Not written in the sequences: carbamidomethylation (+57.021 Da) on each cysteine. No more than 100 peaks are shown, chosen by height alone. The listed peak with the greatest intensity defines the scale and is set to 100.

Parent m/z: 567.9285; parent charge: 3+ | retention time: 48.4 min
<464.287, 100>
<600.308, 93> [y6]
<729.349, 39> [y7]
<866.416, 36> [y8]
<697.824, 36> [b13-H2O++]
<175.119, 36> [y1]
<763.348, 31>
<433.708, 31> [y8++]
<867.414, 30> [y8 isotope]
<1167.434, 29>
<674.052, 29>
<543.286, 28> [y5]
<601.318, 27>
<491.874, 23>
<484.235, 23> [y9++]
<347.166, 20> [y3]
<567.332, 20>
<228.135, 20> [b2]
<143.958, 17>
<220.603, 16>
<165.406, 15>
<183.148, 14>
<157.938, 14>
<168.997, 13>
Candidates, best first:
1. INQM[Oxidation]TMTHEGPVGDR: 0.70
2. INQMTM[Oxidation]THEGPVGDR: 0.30
The peaks do not settle the modification site.
Protein's organism: Bdellovibrio bacteriovorus; Precursor neutral mass: 1700.764 Da

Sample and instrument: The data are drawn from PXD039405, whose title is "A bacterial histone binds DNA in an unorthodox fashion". Recorded for this sample: organism: Bdellovibrio bacteriovorus; material: cells; extract: whole cell extract; method: Q Exactive, HCD, 120 min gradient. Peptides were produced with trypsin as the protease. The spectra were recorded with HCD fragmentation.